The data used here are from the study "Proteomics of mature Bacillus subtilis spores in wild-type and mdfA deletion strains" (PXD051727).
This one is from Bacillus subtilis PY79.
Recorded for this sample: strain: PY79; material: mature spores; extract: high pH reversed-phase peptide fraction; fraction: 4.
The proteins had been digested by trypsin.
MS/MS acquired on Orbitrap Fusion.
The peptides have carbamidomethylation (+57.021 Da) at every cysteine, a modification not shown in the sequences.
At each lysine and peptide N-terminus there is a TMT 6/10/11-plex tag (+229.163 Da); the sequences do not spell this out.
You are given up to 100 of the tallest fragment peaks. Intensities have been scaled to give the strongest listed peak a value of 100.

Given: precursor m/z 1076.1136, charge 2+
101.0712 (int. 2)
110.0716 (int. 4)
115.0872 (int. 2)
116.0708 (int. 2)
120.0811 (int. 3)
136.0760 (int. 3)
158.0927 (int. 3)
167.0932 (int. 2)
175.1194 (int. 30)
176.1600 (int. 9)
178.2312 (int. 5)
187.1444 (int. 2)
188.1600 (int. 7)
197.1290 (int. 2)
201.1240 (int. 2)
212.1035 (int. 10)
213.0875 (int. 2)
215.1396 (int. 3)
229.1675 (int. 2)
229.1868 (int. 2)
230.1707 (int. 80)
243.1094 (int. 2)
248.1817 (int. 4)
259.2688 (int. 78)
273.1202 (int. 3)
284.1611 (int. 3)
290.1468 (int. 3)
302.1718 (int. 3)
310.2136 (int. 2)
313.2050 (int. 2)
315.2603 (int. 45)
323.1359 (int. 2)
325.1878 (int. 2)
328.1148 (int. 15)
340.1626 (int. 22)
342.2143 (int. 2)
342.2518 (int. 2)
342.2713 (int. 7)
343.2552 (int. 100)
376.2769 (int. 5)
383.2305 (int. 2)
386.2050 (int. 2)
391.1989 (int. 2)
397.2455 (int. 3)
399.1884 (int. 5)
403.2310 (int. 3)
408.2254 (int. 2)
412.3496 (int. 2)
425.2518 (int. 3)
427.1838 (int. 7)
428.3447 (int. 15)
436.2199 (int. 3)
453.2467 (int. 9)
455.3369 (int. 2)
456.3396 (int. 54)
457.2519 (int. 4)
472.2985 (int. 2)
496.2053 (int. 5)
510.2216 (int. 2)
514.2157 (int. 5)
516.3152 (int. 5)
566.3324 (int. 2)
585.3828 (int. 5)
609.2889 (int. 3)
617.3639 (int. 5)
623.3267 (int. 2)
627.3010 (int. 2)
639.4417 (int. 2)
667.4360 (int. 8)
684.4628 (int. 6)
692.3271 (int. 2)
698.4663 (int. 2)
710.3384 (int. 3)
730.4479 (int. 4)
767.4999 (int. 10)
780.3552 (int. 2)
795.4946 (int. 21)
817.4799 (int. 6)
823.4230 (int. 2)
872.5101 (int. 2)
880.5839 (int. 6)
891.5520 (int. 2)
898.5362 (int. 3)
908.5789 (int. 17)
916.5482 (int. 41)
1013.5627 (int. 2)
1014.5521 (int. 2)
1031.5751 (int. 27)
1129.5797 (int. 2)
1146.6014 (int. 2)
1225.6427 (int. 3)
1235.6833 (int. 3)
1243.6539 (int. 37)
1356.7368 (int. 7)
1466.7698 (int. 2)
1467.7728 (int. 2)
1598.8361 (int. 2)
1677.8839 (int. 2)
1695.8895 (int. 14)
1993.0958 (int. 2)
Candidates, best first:
1. LLPNQLPDDVSITLIDR | 0.99
Modified residues: only the fixed ones
Elemental formula: C93[13C]4H164N23[15N]O30
Monoisotopic mass: 2150.2150 Da
Mass error: -1.1 ppm
Matched intensity: 76%
Bond coverage: 16 of 16
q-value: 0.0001
Taxon: Bacillus subtilis
Measured neutral mass: 2150.213 Da
Identified fragments:
- 101.0712: Imm-Q
- 158.0927: y1-NH3+
- 175.1194: y1+
- 187.1444: internal IT-CO
- 197.1290: internal IT-H2O
- 201.1240: internal SI
- 212.1035: internal PN
- 213.0875: internal PD
- 215.1396: internal IT
- 230.1707: tag ion
- 243.1094: internal NQ
- 273.1202: y2-NH3+
- 284.1611: internal SIT-H2O
- 290.1468: y2+
- 302.1718: internal SIT
- 315.2603: a1+
- 325.1878: internal LPN
- 328.1148: internal PDD
- 340.1626: internal PNQ
- 343.2552: b1+
- 386.2050: y3-NH3+
- 403.2310: y3+
- 427.1838: internal PDDV
- 428.3447: a2+
- 453.2467: internal LPNQ
- 456.3396: b2+
- 514.2157: internal PDDVS
- 516.3152: y4+
- 617.3639: y5+
- 627.3010: internal PDDVSI
- 639.4417: a4+
- 667.4360: b4+
- 730.4479: y6+
- 767.4999: a5+
- 795.4946: b5+
- 817.4799: y7+
- 880.5839: a6+
- 891.5520: b6-NH3+
- 898.5362: y8-H2O+
- 908.5789: b6+
- 916.5482: y8+
- 1013.5627: y9-H2O+
- 1014.5521: y9-NH3+
- 1031.5751: y9+
- 1129.5797: y10-NH3+
- 1146.6014: y10+
- 1225.6427: y11-H2O+
- 1235.6833: b9+
- 1243.6539: y11+
- 1356.7368: y12+
- 1467.7728: y13-NH3+
- 1598.8361: y14+
- 1677.8839: y15-H2O+
- 1695.8895: y15+